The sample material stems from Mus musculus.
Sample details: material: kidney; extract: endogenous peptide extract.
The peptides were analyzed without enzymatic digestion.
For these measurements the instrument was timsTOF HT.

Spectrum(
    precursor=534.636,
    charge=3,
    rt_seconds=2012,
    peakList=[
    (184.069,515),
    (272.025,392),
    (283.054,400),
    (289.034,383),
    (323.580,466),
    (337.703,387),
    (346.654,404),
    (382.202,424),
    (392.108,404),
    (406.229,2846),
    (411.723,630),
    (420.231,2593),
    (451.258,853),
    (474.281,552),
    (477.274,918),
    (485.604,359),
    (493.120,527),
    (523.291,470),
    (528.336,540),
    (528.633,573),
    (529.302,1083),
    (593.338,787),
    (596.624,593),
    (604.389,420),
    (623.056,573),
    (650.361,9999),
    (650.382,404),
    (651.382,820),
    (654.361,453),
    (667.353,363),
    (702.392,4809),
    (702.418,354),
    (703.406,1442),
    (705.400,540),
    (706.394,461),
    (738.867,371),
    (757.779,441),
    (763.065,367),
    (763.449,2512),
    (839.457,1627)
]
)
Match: GRIFLDHIGGTRLF
Probability correct: 90%
Molecular formula: C74H116N22O18 | Share of listed intensity explained: 56% | Bond coverage: 5 of 13 | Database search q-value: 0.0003 | Species: Mus musculus
Annotation: 593.338 y5, 650.361 y6, 763.449 y7, 474.281 b4, 702.392 b6, 839.457 b7, 420.231 b7^2+, 411.723 b7-17^2+, 528.633 precursor-18^3+